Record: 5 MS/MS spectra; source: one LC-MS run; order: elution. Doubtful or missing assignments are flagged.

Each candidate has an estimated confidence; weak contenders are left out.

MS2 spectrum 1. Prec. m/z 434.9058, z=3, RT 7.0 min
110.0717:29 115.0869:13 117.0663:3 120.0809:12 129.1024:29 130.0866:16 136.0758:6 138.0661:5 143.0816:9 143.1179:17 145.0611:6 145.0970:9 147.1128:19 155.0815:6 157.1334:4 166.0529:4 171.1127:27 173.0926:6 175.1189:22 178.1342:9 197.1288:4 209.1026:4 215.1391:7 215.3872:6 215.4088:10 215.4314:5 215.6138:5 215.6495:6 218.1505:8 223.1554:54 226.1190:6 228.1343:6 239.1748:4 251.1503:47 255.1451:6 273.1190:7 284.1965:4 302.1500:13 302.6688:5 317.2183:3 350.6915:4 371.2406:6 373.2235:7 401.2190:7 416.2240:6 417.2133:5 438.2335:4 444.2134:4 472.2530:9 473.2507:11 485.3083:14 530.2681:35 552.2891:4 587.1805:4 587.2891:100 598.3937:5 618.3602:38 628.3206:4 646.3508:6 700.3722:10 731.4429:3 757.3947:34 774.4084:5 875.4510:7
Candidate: unidentified
Precursor neutral mass: 1301.696 Da

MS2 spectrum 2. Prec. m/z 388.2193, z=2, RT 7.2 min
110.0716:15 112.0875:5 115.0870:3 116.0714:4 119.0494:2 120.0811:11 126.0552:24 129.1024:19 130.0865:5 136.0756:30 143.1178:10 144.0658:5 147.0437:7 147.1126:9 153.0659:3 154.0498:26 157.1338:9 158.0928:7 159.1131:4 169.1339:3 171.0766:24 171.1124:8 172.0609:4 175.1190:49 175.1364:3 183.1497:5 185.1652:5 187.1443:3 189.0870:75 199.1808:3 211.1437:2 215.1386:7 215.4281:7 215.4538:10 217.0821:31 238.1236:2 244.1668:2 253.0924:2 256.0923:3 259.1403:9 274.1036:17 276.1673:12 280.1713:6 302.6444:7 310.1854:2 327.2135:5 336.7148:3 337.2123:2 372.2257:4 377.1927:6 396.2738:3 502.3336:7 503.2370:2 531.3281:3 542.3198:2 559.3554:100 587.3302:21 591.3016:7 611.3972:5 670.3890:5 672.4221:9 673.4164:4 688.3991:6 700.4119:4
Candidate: SEGLLTR
Confidence: 85%
Alternatives: none
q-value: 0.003; Species: Brachypodium distachyon; Precursor neutral mass: 774.424 Da
Annotated peaks:
110.0716 15 ?
112.0875 5 immonium R-NH3
115.0870 3 ?
116.0714 4 ?
119.0494 2 ?
120.0811 11 ?
126.0552 24 ?
129.1024 19 ?
130.0865 5 ?
136.0756 30 ?
143.1178 10 internal GL-CO
144.0658 5 ?
147.0437 7 ?
147.1126 9 ?
153.0659 3 ?
154.0498 26 ?
157.1338 9 ?
158.0928 7 y1-NH3
159.1131 4 ?
169.1339 3 ?
171.0766 24 ?
171.1124 8 internal GL
172.0609 4 ?
175.1190 49 y1
175.1364 3 ?
183.1497 5 ?
185.1652 5 ?
187.1443 3 internal LT-CO
189.0870 75 a2
199.1808 3 ?
211.1437 2 ?
215.1386 7 internal LT
215.4281 7 ?
215.4538 10 ?
217.0821 31 b2
238.1236 2 ?
244.1668 2 ?
253.0924 2 ?
256.0923 3 b3-H2O
259.1403 9 y2-NH3
274.1036 17 b3
276.1673 12 y2
280.1713 6 ?
302.6444 7 ?
310.1854 2 ?
327.2135 5 ?
336.7148 3 ?
337.2123 2 ?
372.2257 4 y3-NH3
377.1927 6 ?
396.2738 3 ?
502.3336 7 y4
503.2370 2 ?
531.3281 3 ?
542.3198 2 ?
559.3554 100 y5
587.3302 21 ?
591.3016 7 ?
611.3972 5 ?
670.3890 5 y6-H2O
672.4221 9 ?
673.4164 4 ?
688.3991 6 y6
700.4119 4 ?

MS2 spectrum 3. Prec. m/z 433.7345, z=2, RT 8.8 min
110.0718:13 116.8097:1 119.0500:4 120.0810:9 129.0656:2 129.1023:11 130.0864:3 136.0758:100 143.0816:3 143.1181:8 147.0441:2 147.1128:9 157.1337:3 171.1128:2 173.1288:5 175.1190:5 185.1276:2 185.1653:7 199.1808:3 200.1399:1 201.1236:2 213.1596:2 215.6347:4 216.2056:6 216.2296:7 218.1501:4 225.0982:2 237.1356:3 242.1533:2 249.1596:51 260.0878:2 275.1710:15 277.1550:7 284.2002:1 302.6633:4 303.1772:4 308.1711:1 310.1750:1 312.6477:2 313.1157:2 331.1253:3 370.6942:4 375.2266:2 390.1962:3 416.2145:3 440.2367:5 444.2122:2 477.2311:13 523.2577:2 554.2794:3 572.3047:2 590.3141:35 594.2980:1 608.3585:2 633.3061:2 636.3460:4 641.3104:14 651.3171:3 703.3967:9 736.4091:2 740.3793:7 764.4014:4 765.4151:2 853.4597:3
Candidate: no reliable match
Precursor neutral mass: 865.454 Da

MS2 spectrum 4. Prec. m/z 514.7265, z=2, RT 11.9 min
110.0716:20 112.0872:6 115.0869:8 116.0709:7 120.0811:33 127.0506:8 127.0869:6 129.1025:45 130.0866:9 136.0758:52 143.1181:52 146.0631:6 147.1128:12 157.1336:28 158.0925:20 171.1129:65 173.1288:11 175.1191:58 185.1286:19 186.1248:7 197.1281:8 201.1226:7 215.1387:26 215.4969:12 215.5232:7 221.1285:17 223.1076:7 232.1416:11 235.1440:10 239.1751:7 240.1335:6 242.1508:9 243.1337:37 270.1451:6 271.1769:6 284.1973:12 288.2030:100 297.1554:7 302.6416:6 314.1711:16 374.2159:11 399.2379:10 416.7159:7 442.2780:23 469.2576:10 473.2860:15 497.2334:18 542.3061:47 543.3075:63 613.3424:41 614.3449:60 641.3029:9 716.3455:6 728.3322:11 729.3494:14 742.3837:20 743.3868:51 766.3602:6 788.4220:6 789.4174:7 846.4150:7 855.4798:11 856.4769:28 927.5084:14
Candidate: GDQSGDFFR
Confidence: 70%
Alternatives: none
Precursor neutral mass: 1027.438 Da
Annotated peaks:
110.0716 20 ?
112.0872 6 immonium R-NH3
115.0869 8 ?
116.0709 7 ?
120.0811 33 immonium F
127.0506 8 ?
127.0869 6 ?
129.1025 45 ?
130.0866 9 ?
136.0758 52 ?
143.1181 52 ?
146.0631 6 ?
147.1128 12 ?
157.1336 28 ?
158.0925 20 y1-NH3
171.1129 65 ?
173.1288 11 ?
175.1191 58 y1
185.1286 19 ?
186.1248 7 ?
197.1281 8 ?
201.1226 7 ?
215.1387 26 ?
215.4969 12 ?
215.5232 7 ?
221.1285 17 ?
223.1076 7 ?
232.1416 11 ?
235.1440 10 ?
239.1751 7 ?
240.1335 6 ?
242.1508 9 ?
243.1337 37 ?
270.1451 6 ?
271.1769 6 ?
284.1973 12 ?
288.2030 100 ?
297.1554 7 ?
302.6416 6 ?
314.1711 16 ?
374.2159 11 ?
399.2379 10 ?
416.7159 7 ?
442.2780 23 ?
469.2576 10 y3
473.2860 15 ?
497.2334 18 ?
542.3061 47 ?
543.3075 63 ?
613.3424 41 ?
614.3449 60 ?
641.3029 9 y5
716.3455 6 ?
728.3322 11 y6
729.3494 14 ?
742.3837 20 ?
743.3868 51 ?
766.3602 6 ?
788.4220 6 ?
789.4174 7 ?
846.4150 7 ?
855.4798 11 ?
856.4769 28 ?
927.5084 14 ?

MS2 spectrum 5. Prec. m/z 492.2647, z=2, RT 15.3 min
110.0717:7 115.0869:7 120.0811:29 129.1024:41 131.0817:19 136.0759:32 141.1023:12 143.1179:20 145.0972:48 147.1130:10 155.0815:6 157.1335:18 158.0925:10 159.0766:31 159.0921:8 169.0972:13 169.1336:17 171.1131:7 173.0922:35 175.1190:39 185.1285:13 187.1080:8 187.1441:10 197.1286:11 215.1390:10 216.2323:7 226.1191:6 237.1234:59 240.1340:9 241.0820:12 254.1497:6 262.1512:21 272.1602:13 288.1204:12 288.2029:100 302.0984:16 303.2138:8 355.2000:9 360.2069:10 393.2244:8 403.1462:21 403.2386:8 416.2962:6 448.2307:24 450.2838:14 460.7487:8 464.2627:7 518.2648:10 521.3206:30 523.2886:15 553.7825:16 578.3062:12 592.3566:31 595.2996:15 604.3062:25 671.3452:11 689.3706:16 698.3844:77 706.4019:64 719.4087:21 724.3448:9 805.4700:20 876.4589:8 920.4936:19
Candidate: unidentified
Precursor neutral mass: 982.515 Da

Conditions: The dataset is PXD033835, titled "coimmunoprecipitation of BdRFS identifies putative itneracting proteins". Sample source (organism): Brachypodium distachyon. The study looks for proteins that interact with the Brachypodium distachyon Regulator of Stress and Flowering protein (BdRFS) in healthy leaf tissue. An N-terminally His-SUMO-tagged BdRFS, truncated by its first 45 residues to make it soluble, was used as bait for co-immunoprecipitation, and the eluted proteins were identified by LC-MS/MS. Co-IP eluates run briefly on 12.5% SDS-PAGE, excised as single band, reduced, alkylated, in-gel trypsin digested; nanoLC on C18 PepMap 25 cm, 30 min gradient; Q Exactive HF-X top-15 DDA with HCD. Sample details: material: leaf; health: healthy; extract: co-immunoprecipitation eluate, in-gel trypsin digest. The proteins had been digested by trypsin. These are HCD spectra.